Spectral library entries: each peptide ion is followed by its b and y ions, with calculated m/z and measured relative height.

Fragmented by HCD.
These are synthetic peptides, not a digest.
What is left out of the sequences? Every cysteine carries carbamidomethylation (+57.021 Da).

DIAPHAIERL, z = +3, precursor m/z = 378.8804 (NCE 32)
132.102 4 y1+
229.118 7 b2+
288.203 8 y2+
369.716 88 y6++
417.246 21 y3+
418.243 31 y7++
453.761 6 y8++
530.330 36 y4+
601.367 100 y5+
738.426 42 y6+
835.478 4 y7+

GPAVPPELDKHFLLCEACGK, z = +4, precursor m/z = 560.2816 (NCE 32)
147.113 4 y1+
155.081 32 b2+
204.134 6 y2+
226.119 41 b3+
325.187 14 b4+
362.641 3 y6++
364.165 10 y3+
419.183 2 y7++
422.240 2 b5+
435.202 12 y4+
519.293 1 b6+
564.245 13 y5+
606.296 15 y15+++
617.789 7 y10++
638.646 100 y16+++
644.838 1 b12++
648.335 3 b7+
681.836 7 y11++
724.275 28 y6+
739.350 4 y12++
795.892 5 y13++
837.359 21 y7+
860.413 5 y14++
908.940 27 y15++
950.443 10 y8+
957.466 12 y16++
1097.512 7 y9+
1234.571 3 y10+

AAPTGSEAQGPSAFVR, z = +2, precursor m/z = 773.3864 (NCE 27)
143.081 1 b2+
175.119 2 y1+
240.134 1 b3+
274.187 1 y2+
341.182 1 b4+
398.203 1 b5+
421.256 2 y3+
431.233 1 y8++
485.235 1 b6+
492.293 1 y4+
579.325 1 y5+
603.299 1 y12++
614.278 2 b7+
653.823 1 y13++
676.378 6 y6+
685.315 2 b8+
702.349 100 y14++
733.399 17 y7+
737.868 4 y15++
813.374 2 b9+
861.458 8 y8+
870.395 1 b10+
932.495 8 y9+
1054.480 1 b12+
1061.537 4 y10+
1125.517 1 b13+
1148.569 4 y11+
1205.591 7 y12+
1272.585 1 b14+
1306.639 3 y13+
1371.654 1 b15+
1403.691 2 y14+

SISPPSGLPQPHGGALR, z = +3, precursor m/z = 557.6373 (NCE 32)
175.119 7 y1+
201.123 33 b2+
288.155 11 b3+
288.203 1 y2+
305.675 3 y6++
354.201 20 y7++
359.240 1 y3+
385.208 1 b4+
416.262 4 y4+
418.230 1 y8++
466.757 56 y9++
473.283 26 y5+
523.299 5 y10++
551.809 10 y11++
595.325 27 y12++
610.342 9 y6+
643.852 100 y13++
692.378 58 y14++
707.395 56 y7+
735.894 9 y15++
835.453 4 y8+
836.451 1 b9+
932.506 75 y9+
1045.590 2 y10+
1102.612 3 y11+
1189.644 5 y12+
1286.696 10 y13+